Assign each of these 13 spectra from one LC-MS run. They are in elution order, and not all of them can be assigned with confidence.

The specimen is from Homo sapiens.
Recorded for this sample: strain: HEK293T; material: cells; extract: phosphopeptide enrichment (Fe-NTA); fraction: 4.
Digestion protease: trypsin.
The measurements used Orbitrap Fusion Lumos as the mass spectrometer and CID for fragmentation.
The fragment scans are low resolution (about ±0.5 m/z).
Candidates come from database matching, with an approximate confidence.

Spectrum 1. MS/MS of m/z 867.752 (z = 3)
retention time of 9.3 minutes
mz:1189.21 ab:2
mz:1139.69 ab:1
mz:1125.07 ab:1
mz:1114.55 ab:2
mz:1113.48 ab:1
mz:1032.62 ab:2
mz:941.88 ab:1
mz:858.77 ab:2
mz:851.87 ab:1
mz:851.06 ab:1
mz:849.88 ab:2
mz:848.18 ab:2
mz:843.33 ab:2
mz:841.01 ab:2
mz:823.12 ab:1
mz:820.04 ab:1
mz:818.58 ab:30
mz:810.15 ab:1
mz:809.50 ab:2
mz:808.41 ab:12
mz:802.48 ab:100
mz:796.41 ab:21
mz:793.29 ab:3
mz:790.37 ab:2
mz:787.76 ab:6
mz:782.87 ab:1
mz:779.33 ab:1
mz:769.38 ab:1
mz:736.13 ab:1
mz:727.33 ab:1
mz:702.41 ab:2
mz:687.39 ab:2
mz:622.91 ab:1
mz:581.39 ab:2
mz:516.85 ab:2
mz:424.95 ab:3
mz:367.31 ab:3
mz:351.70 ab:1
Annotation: 802.48 [a3] | 367.31 [y2²⁺] | 424.95 [y3²⁺] | 702.41 [b2] | 843.33 [y9²⁺] | 516.85 [b5²⁺] | 1032.62 [b5]
Candidate: (tmt)-K(tmt)DQSDET(ph)S(ph)EDDK(tmt)K(tmt)
Assignment confidence: 95%
Elemental formula: C91[13C]16H179N21[15N]4O44P2
Theoretical neutral mass: 2600.2431 Da
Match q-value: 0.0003

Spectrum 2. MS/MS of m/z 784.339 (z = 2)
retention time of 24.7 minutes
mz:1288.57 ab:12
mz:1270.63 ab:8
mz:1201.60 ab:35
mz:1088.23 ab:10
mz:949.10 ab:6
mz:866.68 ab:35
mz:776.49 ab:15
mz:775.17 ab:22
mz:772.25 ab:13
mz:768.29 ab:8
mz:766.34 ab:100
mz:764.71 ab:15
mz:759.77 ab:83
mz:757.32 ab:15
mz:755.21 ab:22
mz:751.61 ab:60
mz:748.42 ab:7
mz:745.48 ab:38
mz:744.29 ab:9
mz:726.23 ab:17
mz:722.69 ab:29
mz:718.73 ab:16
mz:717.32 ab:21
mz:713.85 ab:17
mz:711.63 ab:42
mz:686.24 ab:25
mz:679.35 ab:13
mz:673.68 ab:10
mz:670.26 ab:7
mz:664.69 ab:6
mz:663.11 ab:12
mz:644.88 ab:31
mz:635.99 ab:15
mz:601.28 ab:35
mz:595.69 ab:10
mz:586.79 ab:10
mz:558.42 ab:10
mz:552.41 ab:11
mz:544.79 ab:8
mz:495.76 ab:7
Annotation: 1201.60 [b9] | 775.17 [parent-H2O²⁺] | 1288.57 [b10] | 1088.23 [b8] | 558.42 [b4] | 1270.63 [b10-H2O]
Candidate: (tmt)-GLSAS(ph)TM(ox)DLSSSS
Assignment confidence: 60%
Other contenders: (tmt)-GLSAST(ph)M(ox)DLSSSS (25%); (tmt)-GLS(ph)ASTM(ox)DLSSSS (5%)
The doubt is over which residue is modified.

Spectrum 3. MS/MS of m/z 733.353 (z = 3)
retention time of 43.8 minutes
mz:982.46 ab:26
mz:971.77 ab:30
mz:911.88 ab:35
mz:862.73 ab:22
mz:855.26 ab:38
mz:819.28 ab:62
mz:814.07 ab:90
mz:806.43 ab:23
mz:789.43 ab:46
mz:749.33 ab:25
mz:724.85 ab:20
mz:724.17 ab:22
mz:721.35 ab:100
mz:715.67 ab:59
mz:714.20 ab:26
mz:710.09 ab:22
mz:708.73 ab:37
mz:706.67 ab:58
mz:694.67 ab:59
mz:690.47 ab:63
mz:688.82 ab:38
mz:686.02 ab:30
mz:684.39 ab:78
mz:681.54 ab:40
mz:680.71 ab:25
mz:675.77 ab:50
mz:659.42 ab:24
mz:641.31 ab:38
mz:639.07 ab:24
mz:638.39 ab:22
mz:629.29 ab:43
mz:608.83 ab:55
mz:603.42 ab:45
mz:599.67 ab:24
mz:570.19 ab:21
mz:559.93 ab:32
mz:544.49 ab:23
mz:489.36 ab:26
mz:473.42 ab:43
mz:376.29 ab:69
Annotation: 376.29 [y1] | 690.47 [b9²⁺] | 819.28 [y5] | 608.83 [b8²⁺] | 603.42 [y3] | 473.42 [a2] | 641.31 [b9-H3PO4²⁺] | 855.26 [b12²⁺] | 911.88 [b13²⁺] | 559.93 [b8-H3PO4²⁺] | 489.36 [y2] | 982.46 [y6] | 749.33 [b11-H3PO4²⁺] | 599.67 [b8-H2O²⁺] | 570.19 [b3-H2O] | 724.85 [b10-H2O²⁺]
Candidate: (tmt)-RDSGS(ph)FEQYSENIK(tmt)
Assignment confidence: 60%
Other contenders: (tmt)-RDS(ph)GSFEQYSENIK(tmt) (35%)
The doubt is over which residue is modified.

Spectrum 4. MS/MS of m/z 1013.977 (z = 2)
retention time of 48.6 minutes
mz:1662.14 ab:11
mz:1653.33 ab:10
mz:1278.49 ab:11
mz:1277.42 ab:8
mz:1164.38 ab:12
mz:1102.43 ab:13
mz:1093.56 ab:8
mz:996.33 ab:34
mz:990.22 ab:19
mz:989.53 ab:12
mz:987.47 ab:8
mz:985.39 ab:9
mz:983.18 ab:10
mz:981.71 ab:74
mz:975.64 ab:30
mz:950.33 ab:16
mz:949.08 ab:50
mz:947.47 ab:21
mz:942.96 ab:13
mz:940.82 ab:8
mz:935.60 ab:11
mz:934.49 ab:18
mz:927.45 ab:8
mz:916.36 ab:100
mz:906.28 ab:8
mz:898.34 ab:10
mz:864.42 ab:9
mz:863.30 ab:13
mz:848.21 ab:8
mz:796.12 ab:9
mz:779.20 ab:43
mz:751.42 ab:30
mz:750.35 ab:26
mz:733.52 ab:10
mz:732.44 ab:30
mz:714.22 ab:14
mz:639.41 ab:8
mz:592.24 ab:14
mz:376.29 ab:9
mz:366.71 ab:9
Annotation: 779.20 [y15²⁺] | 732.44 [y5-H2O] | 750.35 [y5] | 934.49 [y7] | 592.24 [y3] | 863.30 [y6] | 1164.38 [b13] | 935.60 [y7 M+1] | 733.52 [y5-H2O M+1] | 864.42 [y6 M+1] | 376.29 [y1] | 987.47 [y8-H2O] | 1093.56 [b12] | 1277.42 [b14] | 906.28 [y17²⁺]
Candidate: (ac)-SSSS(ph)PPAGAASAAISASEK(tmt)
Assignment confidence: 55%
Other contenders: (ac)-SS(ph)SSPPAGAASAAISASEK(tmt) (15%); (ac)-SSS(ph)SPPAGAASAAISASEK(tmt) (15%); (ac)-S(ph)SSSPPAGAASAAISASEK(tmt) (10%)
The doubt is over which residue is modified.

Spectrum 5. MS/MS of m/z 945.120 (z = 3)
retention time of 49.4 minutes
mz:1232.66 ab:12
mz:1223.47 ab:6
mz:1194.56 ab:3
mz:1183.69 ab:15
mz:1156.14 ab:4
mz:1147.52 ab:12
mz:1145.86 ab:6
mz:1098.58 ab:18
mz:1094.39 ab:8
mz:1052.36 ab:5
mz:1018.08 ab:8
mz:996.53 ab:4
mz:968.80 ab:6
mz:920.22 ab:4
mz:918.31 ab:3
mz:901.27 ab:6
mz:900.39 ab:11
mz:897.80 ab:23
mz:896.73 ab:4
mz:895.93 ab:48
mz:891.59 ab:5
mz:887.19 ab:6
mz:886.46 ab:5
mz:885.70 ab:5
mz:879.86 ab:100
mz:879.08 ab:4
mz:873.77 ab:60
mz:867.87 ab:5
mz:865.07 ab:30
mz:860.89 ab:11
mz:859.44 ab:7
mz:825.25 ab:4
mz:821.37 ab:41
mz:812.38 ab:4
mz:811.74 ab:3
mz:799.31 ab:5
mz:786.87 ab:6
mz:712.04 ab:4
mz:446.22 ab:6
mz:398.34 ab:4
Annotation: 821.37 [b11-H3PO4²⁺] | 1098.58 [b17-H3PO4²⁺] | 1147.52 [b17²⁺] | 1232.66 [b19-H3PO4²⁺] | 1094.39 [y10] | 1018.08 [b14²⁺] | 786.87 [b10²⁺] | 446.22 [b2] | 799.31 [y7] | 812.38 [a6] | 712.04 [y6] | 996.53 [y10-H3PO4] | 1194.56 [y19²⁺]
Candidate: (tmt)-TDHGAEIVYK(tmt)S(ph)PVVSGDTS(ph)PR
Assignment confidence: 80%
Other contenders: (tmt)-TDHGAEIVYK(tmt)S(ph)PVVSGDT(ph)SPR (5%)
The doubt is over which residue is modified.

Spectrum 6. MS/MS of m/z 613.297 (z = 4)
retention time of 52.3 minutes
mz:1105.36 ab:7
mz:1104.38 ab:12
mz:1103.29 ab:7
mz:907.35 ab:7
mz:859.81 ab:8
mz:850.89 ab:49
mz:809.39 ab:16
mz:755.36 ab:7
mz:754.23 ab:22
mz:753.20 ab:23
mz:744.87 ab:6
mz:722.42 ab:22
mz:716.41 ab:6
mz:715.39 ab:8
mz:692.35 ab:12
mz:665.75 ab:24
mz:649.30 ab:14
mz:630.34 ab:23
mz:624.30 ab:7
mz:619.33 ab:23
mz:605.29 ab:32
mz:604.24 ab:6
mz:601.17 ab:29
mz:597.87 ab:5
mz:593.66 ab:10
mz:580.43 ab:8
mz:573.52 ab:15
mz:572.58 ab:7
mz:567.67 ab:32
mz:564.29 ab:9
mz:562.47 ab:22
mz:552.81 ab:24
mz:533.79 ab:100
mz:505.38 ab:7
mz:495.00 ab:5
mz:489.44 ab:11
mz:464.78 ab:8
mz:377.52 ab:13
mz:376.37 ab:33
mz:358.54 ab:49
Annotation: 850.89 [b13-H2O²⁺] | 376.37 [y1] | 619.33 [y4] | 562.47 [y3] | 809.39 [b12²⁺] | 859.81 [b13²⁺] | 505.38 [y2] | 744.87 [b11²⁺] | 604.24 [b9-H3PO4²⁺]
Candidate: (tmt)-ASQSRPNS(ph)S(ph)ALETLGGEK(tmt)
Assignment confidence: 25%
Other contenders: (tmt)-AS(ph)QSRPNSS(ph)ALETLGGEK(tmt) (15%); (tmt)-ASQS(ph)RPNSS(ph)ALETLGGEK(tmt) (15%); (tmt)-AS(ph)QSRPNS(ph)SALETLGGEK(tmt) (10%)
The doubt is over which residue is modified.

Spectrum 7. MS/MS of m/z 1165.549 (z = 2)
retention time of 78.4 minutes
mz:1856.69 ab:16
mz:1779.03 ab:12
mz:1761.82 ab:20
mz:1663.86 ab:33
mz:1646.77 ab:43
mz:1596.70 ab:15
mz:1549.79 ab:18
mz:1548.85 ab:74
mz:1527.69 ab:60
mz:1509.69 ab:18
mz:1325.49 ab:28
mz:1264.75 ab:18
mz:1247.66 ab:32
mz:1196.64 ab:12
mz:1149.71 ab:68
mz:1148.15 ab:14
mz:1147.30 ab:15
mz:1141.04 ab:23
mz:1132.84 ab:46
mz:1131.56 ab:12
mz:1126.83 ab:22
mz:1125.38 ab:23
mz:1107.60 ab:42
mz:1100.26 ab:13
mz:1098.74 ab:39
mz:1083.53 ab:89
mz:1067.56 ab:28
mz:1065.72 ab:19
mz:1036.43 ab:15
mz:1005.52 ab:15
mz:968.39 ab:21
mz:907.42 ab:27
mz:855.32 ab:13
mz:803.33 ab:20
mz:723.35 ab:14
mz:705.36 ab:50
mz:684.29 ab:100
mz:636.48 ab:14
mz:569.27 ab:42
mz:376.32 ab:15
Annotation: 684.29 [b4] | 1083.53 [b8] | 1548.85 [y12-H3PO4] | 1149.71 [y8-H3PO4] | 1527.69 [b12] | 705.36 [y4-H3PO4] | 1646.77 [y12] | 569.27 [b3] | 1663.86 [y13-H3PO4] | 1247.66 [y8] | 1325.49 [b10] | 907.42 [y6-H3PO4] | 968.39 [b7] | 803.33 [y4] | 1761.82 [y13] | 1549.79 [y12-H3PO4 M+1] | 1509.69 [b12-H2O] | 1264.75 [y9-H3PO4] | 1856.69 [b15-H3PO4] | 376.32 [y1] | 1596.70 [b13-H3PO4] | 1036.43 [y7-H3PO4] | 1005.52 [y6] | 636.48 [y3] | 723.35 [b5-H2O] | 855.32 [b6] | 1196.64 [b9]
Candidate: (tmt)-SHDDGNIDLESDS(ph)FLK(tmt)
Assignment confidence: 98%
Elemental formula: C91[13C]8H155N22[15N]2O38P
Theoretical neutral mass: 2329.0881 Da
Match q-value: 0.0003

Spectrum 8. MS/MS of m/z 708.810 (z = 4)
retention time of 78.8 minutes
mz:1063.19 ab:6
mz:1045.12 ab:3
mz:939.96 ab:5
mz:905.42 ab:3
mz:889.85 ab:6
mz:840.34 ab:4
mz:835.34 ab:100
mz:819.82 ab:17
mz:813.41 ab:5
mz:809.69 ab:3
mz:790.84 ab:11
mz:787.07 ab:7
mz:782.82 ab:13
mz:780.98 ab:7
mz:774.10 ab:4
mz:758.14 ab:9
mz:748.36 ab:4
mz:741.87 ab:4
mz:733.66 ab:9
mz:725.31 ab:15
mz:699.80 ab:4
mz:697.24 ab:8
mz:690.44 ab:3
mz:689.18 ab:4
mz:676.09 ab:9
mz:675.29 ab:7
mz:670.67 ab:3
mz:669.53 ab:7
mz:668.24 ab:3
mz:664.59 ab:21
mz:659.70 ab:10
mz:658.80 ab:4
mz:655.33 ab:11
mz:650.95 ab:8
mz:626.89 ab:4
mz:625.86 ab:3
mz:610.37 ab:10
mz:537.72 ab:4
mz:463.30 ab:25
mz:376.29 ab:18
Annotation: 463.30 [y2] | 376.29 [y1] | 725.31 [y4] | 782.82 [b11²⁺] | 610.37 [y3] | 733.66 [b10²⁺ or b11-H3PO4²⁺] | 889.85 [b13²⁺] | 840.34 [b12²⁺] | 748.36 [y11²⁺] | 905.42 [b14-H3PO4²⁺]
Candidate: (tmt)-GQES(ph)SS(ph)DQEQVDVESIDFSK(tmt)
Assignment confidence: 30%
Other contenders: (tmt)-GQESS(ph)S(ph)DQEQVDVESIDFSK(tmt) (30%); (tmt)-GQES(ph)S(ph)SDQEQVDVESIDFSK(tmt) (25%)
The doubt is over which residue is modified.

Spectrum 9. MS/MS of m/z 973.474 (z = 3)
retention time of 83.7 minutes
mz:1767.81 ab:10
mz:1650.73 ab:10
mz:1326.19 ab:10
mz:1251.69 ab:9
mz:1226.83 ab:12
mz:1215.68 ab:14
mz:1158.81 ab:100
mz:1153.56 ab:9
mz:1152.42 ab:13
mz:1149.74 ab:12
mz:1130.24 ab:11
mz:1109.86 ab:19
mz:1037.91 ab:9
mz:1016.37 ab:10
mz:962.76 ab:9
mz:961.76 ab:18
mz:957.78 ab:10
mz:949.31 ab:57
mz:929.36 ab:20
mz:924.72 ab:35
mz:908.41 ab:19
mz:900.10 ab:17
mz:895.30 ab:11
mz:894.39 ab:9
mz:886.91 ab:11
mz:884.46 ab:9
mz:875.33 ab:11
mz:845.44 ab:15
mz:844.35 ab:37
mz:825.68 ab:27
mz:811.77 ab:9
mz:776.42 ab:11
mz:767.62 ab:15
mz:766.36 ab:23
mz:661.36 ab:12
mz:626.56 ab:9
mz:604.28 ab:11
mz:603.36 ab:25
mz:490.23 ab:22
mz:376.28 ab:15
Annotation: 1158.81 [b19²⁺] | 844.35 [b6] | 603.36 [y3] | 766.36 [y4] | 490.23 [y2] | 1109.86 [b19-H3PO4²⁺] | 845.44 [b6 M+1] | 376.28 [y1] | 1152.42 [y7] | 895.30 [y13²⁺] | 604.28 [y3 M+1] | 875.33 [b15-H2O²⁺ or b15-NH3²⁺] | 1016.37 [b8] | 1251.69 [y8] | 1037.91 [y16²⁺] | 811.77 [y12²⁺] | 894.39 [y5] | 1153.56 [y7 M+1]
Candidate: (tmt)-VGEETVGDNS(ph)PSSVVEEQYLNK(tmt)
Assignment confidence: 85%
Other contenders: (tmt)-VGEETVGDNSPS(ph)SVVEEQYLNK(tmt) (5%); (tmt)-VGEETVGDNSPSS(ph)VVEEQYLNK(tmt) (5%)
The doubt is over which residue is modified.
Elemental formula: C116[13C]8H199N28[15N]2O48P
Theoretical neutral mass: 2917.4000 Da
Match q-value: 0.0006

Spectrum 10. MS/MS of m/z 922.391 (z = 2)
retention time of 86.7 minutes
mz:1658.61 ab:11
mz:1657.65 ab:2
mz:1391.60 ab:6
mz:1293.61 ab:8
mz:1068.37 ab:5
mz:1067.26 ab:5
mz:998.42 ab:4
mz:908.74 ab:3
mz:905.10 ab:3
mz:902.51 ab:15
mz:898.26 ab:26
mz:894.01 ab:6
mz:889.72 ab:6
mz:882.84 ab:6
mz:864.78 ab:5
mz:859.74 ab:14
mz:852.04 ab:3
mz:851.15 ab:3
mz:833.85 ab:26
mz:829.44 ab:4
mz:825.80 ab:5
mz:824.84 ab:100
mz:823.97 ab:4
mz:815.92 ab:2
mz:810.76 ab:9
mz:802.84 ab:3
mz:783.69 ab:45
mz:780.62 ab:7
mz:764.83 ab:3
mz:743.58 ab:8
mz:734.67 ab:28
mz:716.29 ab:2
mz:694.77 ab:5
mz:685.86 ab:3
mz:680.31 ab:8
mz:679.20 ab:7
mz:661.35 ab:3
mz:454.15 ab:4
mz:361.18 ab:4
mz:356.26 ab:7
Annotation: 783.69 [b10²⁺] | 734.67 [b10-H3PO4²⁺] | 1293.61 [y9] | 356.26 [b2-H3PO4] | 679.20 [y5] | 1391.60 [b9-H2O] | 1067.26 [b7-H3PO4] | 829.44 [y6-NH3] | 998.42 [b6] | 454.15 [b2] | 661.35 [y5-H2O]
Candidate: (tmt)-GS(ph)PHYFS(ph)PFRPY
Assignment confidence: 98%
Elemental formula: C79[13C]4H113N18[15N]O25P2
Theoretical neutral mass: 1842.7735 Da
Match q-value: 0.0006

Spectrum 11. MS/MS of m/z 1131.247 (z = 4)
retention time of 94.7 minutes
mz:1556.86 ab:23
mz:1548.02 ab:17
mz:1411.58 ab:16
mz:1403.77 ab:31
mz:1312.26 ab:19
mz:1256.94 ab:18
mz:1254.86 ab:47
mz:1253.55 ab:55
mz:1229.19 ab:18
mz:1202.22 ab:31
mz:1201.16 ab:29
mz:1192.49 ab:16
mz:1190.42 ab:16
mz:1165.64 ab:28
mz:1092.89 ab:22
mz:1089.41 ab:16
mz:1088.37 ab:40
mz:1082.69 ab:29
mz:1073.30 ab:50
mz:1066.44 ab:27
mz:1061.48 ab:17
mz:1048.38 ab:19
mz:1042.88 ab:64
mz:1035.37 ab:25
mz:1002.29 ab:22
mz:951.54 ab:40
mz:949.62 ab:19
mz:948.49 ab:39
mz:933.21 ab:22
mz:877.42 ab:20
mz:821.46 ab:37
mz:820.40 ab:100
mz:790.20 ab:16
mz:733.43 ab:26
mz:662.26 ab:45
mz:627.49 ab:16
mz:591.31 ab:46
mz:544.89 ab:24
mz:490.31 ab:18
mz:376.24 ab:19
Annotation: 820.40 [y6] | 1253.55 [b10] | 591.31 [y3] | 662.26 [y4] | 951.54 [b16²⁺] | 1088.37 [b9-H2O] | 948.49 [b7] | 821.46 [y6 M+1] | 1201.16 [b21²⁺] | 1165.64 [b20²⁺] | 733.43 [y5] | 1035.37 [b8] | 933.21 [y15²⁺ or y7] | 877.42 [b6] | 376.24 [y1] | 949.62 [b7 M+1] | 490.31 [y2] | 1061.48 [y17²⁺] | 790.20 [b5] | 1089.41 [b9-H2O M+1] | 627.49 [b10²⁺] | 1411.58 [b12]
Candidate: (tmt)-SQSEESASAFSADDLM(ox)SIDLAEQM(ox)ANDS(ph)DDSISAATNK(tmt)
Assignment confidence: 45%
Other contenders: (tmt)-SQSEESASAFSADDLM(ox)SIDLAEQM(ox)ANDSDDS(ph)ISAATNK(tmt) (35%); (tmt)-SQSEESASAFSADDLM(ox)S(ph)IDLAEQM(ox)ANDSDDSISAATNK(tmt) (5%)
The doubt is over which residue is modified.

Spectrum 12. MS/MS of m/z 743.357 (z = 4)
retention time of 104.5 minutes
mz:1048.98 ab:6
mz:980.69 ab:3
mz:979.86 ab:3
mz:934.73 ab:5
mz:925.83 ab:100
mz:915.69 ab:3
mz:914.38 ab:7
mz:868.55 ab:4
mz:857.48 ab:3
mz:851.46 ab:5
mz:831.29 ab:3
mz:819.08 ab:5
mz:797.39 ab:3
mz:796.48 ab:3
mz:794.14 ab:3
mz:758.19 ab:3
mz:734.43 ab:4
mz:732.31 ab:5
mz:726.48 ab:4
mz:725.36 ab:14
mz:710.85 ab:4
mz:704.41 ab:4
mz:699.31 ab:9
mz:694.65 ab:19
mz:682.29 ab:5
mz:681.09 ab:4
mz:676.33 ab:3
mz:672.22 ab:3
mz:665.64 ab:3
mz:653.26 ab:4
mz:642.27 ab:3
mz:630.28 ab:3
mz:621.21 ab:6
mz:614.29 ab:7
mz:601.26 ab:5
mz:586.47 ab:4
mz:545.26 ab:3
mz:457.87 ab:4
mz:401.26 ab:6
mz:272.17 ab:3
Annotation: 914.38 [b7-H3PO4] | 401.26 [y3] | 682.29 [y6-H2O] | 732.31 [b5] | 601.26 [y5] | 868.55 [b14²⁺] | 797.39 [y7] | 831.29 [b6] | 979.86 [y18²⁺] | 272.17 [y2]
Candidate: (tmt)-TNSAEVT(ph)PPVLSVMGEAT(ph)PVSIEPR
Assignment confidence: 75%

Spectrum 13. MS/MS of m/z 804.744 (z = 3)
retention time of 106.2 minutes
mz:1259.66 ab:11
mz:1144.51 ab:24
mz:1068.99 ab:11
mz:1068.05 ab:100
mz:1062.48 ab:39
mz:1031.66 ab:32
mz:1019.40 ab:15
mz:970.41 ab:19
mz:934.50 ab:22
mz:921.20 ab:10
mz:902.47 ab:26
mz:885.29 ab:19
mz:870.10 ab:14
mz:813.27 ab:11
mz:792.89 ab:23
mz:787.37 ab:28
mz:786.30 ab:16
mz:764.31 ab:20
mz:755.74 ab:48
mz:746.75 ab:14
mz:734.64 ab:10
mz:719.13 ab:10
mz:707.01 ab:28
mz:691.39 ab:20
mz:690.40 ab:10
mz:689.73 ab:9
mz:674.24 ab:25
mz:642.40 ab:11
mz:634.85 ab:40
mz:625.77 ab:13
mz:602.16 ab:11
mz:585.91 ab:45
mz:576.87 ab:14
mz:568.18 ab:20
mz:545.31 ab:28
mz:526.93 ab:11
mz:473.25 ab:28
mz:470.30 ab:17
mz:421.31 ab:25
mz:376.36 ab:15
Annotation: 755.74 [b11²⁺] | 585.91 [b9-H3PO4²⁺] | 634.85 [b9²⁺] | 1031.66 [y9] | 707.01 [b11-H3PO4²⁺] | 787.37 [y7] | 545.31 [y5] | 902.47 [y8] | 421.31 [b6-H3PO4²⁺] | 674.24 [y6] | 1144.51 [y10] | 934.50 [b14²⁺] | 764.31 [b12-H3PO4²⁺] | 691.39 [b10²⁺] | 885.29 [b14-H3PO4²⁺ or y8-NH3] | 970.41 [b16-H3PO4²⁺] | 470.30 [b6²⁺ or y4-H2O] | 1019.40 [b16²⁺] | 870.10 [b13²⁺] | 625.77 [b9-H2O²⁺] | 526.93 [b7²⁺] | 642.40 [b10-H3PO4²⁺] | 813.27 [b12²⁺] | 1259.66 [y11]
Candidate: (tmt)-RAS(ph)LSDLTDLEDIEGLTVR
Assignment confidence: 85%
Other contenders: (tmt)-RASLS(ph)DLTDLEDIEGLTVR (15%)
The doubt is over which residue is modified.
Elemental formula: C96[13C]4H172N26[15N]O39P
Theoretical neutral mass: 2411.2148 Da